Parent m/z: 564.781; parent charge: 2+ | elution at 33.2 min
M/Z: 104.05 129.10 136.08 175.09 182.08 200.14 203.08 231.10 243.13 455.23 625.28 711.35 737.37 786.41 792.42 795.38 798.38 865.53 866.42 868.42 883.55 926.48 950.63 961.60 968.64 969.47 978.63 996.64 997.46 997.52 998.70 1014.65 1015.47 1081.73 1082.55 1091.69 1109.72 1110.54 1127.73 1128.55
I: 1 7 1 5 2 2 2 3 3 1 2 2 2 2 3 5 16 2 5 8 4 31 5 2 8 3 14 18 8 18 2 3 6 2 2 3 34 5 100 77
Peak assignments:
- y5, 711.35
- y6 +S, 798.38
- y7 +K, 926.48
- b2 +MA, 203.08
- b6, 737.37
- b7 +M, 868.42
- b8 +E, 997.46
- y2-H2O, 243.13
- y7-NH3 2+, 455.23
- a2, 175.09
- a8, 969.47
- prec, 1128.55
- Imm-M, 104.05
- Imm-Y, 136.08
Top hit: MAKSRYMEL
Estimated confidence: almost certain
Mods: none
Calculated mass: 1127.5467 Da
Share of listed intensity explained: 39%
Protein match: Cullin-1 (CUL1, Q13616)
Taxon: Homo sapiens

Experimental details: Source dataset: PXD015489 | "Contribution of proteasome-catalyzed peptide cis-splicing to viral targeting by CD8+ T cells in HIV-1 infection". Species of origin: Homo sapiens. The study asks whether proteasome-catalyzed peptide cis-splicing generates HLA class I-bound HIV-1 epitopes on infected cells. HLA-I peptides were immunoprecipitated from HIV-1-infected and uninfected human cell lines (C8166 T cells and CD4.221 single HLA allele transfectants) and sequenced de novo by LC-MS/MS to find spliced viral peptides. Recorded for this sample: strain: C8166; material: T cell line cells; treatment: HIV-1 IIIB infection; extract: HLA class I-bound peptides (W6/32 immunoprecipitation). Undigested sample; no protease applied. Note that the instrument was Orbitrap Fusion Lumos.